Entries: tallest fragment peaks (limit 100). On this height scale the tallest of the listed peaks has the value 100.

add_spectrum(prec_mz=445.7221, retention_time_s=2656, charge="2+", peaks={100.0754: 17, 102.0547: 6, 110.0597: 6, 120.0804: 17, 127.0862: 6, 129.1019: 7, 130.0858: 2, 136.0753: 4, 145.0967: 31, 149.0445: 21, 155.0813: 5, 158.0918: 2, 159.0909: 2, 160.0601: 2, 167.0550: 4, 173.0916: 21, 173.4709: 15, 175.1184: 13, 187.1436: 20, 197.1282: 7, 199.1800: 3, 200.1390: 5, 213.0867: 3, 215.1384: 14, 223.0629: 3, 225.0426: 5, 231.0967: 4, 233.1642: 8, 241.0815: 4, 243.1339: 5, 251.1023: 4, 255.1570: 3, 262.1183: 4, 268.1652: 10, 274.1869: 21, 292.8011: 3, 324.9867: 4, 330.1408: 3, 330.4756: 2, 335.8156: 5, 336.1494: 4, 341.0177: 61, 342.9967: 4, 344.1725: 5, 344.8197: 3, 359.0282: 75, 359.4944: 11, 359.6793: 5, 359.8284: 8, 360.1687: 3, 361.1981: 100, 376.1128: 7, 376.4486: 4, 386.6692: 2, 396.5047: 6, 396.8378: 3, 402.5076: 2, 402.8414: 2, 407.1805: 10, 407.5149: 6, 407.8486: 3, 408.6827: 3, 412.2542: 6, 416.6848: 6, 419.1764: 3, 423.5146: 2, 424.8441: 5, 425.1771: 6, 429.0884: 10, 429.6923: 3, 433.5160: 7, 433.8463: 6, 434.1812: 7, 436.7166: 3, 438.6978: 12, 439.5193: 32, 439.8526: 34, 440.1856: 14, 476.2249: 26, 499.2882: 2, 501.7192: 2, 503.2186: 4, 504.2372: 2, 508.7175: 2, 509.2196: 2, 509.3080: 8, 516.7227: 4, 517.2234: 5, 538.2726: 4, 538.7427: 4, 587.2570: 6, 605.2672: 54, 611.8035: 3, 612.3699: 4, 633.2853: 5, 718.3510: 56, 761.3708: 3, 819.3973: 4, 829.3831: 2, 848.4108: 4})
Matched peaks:
y1 +R	175.12
y2 +W	361.20
y3 +D	476.22
y4 +E	605.27
y5 +L	718.35
y5^2+	359.68
y6 +T	819.40
b2 +AT	173.09
y1-NH3	158.09
y2-NH3	344.17
y4-H2O	587.26
b2-H2O	155.08
b3-H2O	268.17
a2	145.10
p-H2O^2+	436.72
E immonium	102.05
W immonium	159.09
Best candidate: ATLEDWR
Estimated probability: 0.99
Intensity explained: 34%
Backbone bonds with an ion: 6 of 6
Precursor neutral mass: 889.430 Da
Residues whose order the peaks leave open: none

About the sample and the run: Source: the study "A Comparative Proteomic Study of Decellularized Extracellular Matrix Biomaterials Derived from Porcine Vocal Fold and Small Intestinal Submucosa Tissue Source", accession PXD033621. Origin (species): Sus scrofa. Conditions of this sample: material: vocal fold; treatment: native (not decellularized). The protein sample was treated with trypsin for digestion. MS/MS acquired on Orbitrap Fusion.